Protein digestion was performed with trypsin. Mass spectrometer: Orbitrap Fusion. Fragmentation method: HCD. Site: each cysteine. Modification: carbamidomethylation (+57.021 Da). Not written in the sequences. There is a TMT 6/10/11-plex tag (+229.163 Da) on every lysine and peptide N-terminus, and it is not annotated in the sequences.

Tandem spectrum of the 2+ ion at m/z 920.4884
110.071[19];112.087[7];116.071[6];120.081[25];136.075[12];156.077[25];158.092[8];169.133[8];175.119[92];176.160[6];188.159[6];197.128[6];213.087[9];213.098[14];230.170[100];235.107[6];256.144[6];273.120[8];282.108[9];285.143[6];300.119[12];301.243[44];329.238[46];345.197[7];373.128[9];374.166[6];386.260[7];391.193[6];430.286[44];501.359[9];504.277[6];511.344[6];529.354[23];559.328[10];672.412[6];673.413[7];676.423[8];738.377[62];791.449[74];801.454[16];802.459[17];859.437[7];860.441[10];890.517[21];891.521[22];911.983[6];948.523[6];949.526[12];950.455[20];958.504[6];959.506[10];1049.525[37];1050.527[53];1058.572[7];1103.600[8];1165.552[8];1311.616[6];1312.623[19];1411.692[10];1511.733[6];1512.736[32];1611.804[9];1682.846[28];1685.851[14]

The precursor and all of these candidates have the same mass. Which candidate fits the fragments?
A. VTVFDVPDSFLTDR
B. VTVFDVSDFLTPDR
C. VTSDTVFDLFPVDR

A, namely VTVFDVPDSFLTDR. Number of matched b and y ions: 14 for A, 11 for B and 4 for C.

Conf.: 0.99
Assignments: 112.087 = immonium R-NH3 | 120.081 = immonium F | 158.092 = y1-NH3 | 169.133 = int(VP-CO) | 175.119 = y1 | 197.128 = int(VP) | 213.087 = int(PD) | 230.170 = intact tag | 235.107 = int(SF) | 273.120 = y2-NH3 | 282.108 = int(PDS-H2O) | 300.119 = int(PDS) | 301.243 = a1 | 329.238 = b1 | 374.166 = y3-NH3 | 391.193 = y3 | 430.286 = b2 | 501.359 = a3 | 504.277 = y4 | 511.344 = b3-H2O | 529.354 = b3 | 676.423 = b4 | 738.377 = y6 | 791.449 = b5 | 890.517 = b6 | 891.521 = b6+i | 950.455 = y8 | 1049.525 = y9 | 1311.616 = y11 | 1511.733 = y13